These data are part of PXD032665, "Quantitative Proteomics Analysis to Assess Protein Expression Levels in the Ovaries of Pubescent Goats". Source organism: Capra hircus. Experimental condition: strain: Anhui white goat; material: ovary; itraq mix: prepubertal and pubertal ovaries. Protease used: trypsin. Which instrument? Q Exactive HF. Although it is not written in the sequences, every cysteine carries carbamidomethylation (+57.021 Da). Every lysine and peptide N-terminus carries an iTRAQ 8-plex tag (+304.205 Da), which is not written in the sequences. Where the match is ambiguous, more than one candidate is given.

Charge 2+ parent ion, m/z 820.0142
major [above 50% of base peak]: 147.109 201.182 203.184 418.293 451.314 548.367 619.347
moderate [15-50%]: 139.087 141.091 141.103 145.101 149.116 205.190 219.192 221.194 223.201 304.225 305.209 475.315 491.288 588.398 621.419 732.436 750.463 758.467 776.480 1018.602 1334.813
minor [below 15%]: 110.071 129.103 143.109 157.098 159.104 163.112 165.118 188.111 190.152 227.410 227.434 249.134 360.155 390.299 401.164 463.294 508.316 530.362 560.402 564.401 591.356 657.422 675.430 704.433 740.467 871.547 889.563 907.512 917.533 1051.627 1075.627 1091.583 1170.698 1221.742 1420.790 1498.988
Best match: LGLSTLEGLK, probability 0.99
Formula: C60[13C]14H131N17[15N]2O21
Error: -2.4 ppm
Bond coverage: 9 of 9
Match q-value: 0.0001
Precursor neutral mass: 1638.014 Da
Fragment assignments:
intact tag	305.209
a1	390.299
b1	418.293
y1	451.314
b2	475.315
a3	560.402
y2	564.401
b3	588.398
y3	621.419
b4-H2O	657.422
b4	675.430
y4	750.463
b5-H2O	758.467
b5	776.480
b6-H2O	871.547
b6	889.563
b7	1018.602
y7	1051.627
b8	1075.627
b9-H2O	1170.698
y9	1221.742